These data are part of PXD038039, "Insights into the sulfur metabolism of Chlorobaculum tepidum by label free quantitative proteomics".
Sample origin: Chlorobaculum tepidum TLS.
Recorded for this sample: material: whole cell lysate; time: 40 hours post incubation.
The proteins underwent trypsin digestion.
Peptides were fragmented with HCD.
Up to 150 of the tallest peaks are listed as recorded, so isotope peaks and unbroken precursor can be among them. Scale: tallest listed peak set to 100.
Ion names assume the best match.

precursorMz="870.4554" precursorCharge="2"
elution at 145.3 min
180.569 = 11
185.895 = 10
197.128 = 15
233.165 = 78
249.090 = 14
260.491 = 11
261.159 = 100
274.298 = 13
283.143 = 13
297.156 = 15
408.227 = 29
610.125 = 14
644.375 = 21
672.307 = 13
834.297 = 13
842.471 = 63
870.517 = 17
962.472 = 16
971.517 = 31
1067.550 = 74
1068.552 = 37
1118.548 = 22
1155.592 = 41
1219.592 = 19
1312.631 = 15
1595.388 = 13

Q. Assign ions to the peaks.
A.
a2: 233.165
internal-TM[+15.9949]: 249.090
b2: 261.159
b3: 408.227
y6: 644.375
y8: 842.471
y9: 971.517
y10: 1118.548
y11-CH4SO: 1155.592
y11: 1219.592

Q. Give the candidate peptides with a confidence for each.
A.
1) FLFITM[+15.9949]EPTNNGVLK: near certain

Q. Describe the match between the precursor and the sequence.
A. Since the calculated m/z is 870.4555, the error works out to -0.1 ppm.

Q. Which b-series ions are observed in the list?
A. b2 and b3.

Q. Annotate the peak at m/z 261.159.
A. m/z 261.159 represents b2, namely the first 2 residues (FL), charge 1+.